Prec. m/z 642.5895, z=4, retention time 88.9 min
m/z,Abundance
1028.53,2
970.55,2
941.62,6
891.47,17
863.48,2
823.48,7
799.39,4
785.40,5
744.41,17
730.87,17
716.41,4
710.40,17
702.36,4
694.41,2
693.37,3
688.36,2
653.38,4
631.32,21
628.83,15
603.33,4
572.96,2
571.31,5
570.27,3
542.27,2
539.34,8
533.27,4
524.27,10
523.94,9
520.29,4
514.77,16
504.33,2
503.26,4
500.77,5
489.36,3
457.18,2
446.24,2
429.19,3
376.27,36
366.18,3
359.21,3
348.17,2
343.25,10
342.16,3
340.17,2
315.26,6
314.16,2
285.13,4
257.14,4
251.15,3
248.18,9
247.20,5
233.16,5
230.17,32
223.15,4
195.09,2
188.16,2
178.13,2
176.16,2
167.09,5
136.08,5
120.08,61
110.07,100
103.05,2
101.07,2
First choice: none found
Observed mass: 2566.329 Da

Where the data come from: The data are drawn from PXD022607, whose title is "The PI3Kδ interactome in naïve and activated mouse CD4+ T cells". The analysed material came from Mus musculus. Recorded for this sample: material: CD4+ T cell blasts; extract: streptavidin affinity purification; mixed: p110δ-AviTag vs control pull-down, unstimulated vs TCR-stimulated. Proteins were proteolysed with trypsin. Run on Q Exactive Plus, fragmented with HCD.